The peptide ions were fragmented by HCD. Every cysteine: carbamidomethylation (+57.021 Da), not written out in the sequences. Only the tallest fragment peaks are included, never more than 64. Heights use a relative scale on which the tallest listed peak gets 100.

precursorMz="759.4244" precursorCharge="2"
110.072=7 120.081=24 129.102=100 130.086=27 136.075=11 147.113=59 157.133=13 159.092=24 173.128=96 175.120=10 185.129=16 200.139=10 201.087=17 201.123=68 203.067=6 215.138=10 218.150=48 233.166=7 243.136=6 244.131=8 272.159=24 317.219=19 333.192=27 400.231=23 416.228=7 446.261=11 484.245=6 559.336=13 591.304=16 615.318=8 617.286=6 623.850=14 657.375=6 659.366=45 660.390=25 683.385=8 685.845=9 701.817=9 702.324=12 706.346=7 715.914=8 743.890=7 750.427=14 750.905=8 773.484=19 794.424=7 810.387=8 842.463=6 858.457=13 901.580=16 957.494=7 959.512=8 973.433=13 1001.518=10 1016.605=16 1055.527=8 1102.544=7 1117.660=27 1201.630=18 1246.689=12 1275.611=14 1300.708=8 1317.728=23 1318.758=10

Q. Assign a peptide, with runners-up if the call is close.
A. SLAETDKITLEVAK
Confidence: 0.99

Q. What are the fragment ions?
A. {"y1-18": 129.102, "a2": 173.128, "b2": 201.123, "y1": 147.113, "y2": 218.150, "y12^2": 659.366, "y1-17": 130.086, "y10": 1117.660, "y6": 660.390, "b3": 272.159, "y12": 1317.728, "y7": 773.484, "y3": 317.219, "b11": 1201.630, "AE internal": 201.087, "LA internal": 185.129, "y9": 1016.605, "y8": 901.580, "parent-18^2": 750.427, "y11^2": 623.850, "y5": 559.336, "LA-28 internal": 157.133, "b8": 858.457, "y11": 1246.689, "y4": 446.261, "IT internal": 215.138, "y2-18": 200.139, "b9": 959.512, "parent-17^2": 750.905, "b12": 1300.708, "y13^2": 715.914, "DK internal": 244.131, "b5-18": 484.245, "b6": 617.286, "LE internal": 243.136}

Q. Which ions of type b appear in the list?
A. b2, b3, b6, b8, b9, b11 and b12.

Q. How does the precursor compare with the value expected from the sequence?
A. The m/z should be 759.4247 in theory, so the error is -0.4 ppm.

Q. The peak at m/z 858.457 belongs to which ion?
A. Assignment for m/z 858.457: b8, i.e. the first 8 residues (SLAETDKI), charge 1+.